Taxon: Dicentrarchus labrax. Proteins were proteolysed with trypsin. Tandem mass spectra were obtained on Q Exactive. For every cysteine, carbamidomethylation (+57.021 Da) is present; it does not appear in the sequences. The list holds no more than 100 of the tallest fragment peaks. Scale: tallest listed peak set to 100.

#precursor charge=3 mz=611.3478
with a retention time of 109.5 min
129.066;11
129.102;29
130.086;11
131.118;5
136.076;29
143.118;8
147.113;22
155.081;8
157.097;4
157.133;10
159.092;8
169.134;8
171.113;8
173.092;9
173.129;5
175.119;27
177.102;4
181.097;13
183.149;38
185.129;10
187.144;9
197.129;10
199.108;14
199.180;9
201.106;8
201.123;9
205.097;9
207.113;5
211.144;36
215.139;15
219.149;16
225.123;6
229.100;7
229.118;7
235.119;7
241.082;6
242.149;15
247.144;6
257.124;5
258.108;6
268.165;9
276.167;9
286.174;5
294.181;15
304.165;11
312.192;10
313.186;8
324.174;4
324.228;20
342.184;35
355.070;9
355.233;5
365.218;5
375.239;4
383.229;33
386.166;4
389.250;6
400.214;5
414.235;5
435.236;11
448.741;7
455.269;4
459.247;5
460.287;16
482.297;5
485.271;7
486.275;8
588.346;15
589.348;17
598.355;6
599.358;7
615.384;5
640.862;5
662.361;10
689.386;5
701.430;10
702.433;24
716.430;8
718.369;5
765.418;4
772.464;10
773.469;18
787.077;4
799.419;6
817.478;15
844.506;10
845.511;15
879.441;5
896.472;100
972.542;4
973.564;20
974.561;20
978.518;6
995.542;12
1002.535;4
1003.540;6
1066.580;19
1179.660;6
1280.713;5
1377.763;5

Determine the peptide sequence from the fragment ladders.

The neutral mass is 1831.022 Da for the 3+ precursor at m/z 611.3478.

Stepping through the y ions from the C-terminus, beginning from water plus a proton (19.018):
y1 175.119: +156.101 = R
y3 435.236: +260.117 = a gap (could be L/I + M(+15.99), or P + Y, in either order)
y5 662.361: +227.125 = a gap (could be A + R, or L/I + N, or Q + V, in either order)
y6 799.419: +137.058 = H
y7 896.472: +97.053 = P
y8 995.542: +99.070 = V
y9 1066.580: +71.038 = A
y10 1179.660: +113.080 = L/I
y11 1280.713: +101.053 = T
y12 1377.763: +97.050 = P
End of the y ladder to MH+: 454.27 = a gap, left open

b ions in order from the N-terminus, measured from a proton (1.007):
b2 229.100: +228.093 = a gap (could be D + L/I, or E + V, or M + P, or N + N, in either order)
b3 342.184: +113.084 = L/I
b4 455.269: +113.085 = L/I

Combined: [228.093 Da]LLPTLAVPH[227.125 Da][260.117 Da]R. These steps give only the mass of each gap. Leu and Ile weigh the same, so both are written L.

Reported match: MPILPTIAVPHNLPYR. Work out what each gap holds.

228.093 = MP (calculated 228.093)
227.125 = NL (calculated 227.127)
260.117 = PY (calculated 260.116)
The whole peptide comes to 1831.018 Da, against 1831.022 measured.

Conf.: near certain
Assigned peaks: {"imm(Y)": 136.076, "y1": 175.119, "a2": 201.106, "b2": 229.100, "internal-AVP": 268.165, "internal-TIA": 286.174, "internal-LPT-H2O": 294.181, "internal-LPT": 312.192, "b3-H2O": 324.174, "internal-PIL": 324.228, "b3": 342.184, "internal-PTIA": 383.229, "y6^2": 400.214, "y3": 435.236, "y7^2": 448.741, "b4": 455.269, "internal-PTIAV": 482.297, "y11^2": 640.862, "y5": 662.361, "y12^2": 689.386, "y6": 799.419, "y7-NH3": 879.441, "y7": 896.472, "y8-NH3": 978.518, "y8": 995.542, "y9": 1066.580, "y10": 1179.660, "y11": 1280.713, "y12": 1377.763}